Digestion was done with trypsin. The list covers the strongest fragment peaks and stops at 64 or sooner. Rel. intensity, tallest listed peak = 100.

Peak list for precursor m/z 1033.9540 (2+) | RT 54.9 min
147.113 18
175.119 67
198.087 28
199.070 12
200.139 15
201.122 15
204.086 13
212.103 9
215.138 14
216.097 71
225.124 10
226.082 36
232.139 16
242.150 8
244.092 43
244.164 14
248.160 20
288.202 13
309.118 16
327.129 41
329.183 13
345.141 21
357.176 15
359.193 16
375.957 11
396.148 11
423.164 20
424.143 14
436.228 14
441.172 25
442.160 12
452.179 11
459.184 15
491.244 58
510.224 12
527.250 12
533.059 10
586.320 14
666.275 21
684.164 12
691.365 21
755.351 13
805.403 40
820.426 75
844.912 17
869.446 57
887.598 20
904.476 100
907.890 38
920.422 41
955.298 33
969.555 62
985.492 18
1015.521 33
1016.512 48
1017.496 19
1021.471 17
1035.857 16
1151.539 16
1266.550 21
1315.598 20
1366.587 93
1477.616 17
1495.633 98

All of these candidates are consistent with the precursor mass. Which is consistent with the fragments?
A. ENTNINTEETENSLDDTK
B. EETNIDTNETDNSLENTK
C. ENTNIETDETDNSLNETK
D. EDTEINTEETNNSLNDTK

C, peptide ENTNIETDETDNSLNETK.

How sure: very strong
Fragment ions: 1495.633 (y_13), 1366.587 (y_12), 216.097 (a_2), 491.244 (y_4), 244.092 (b_2), 920.422 (y_8), 327.129 (b_3-H2O), 805.403 (y_7), 226.082 (b_2-H2O), 441.172 (b_4-H2O), 691.365 (y_6), 345.141 (b_3), 248.160 (y_2), 147.113 (y_1), 1477.616 (y_13-H2O), 1021.471 (y_9), 359.193 (y_3-H2O), 201.122 (internal SL), 357.176 (internal NIE), 459.184 (b_4), 586.320 (y_5-H2O), 329.183 (internal TNI), 442.160 (b_4-NH3)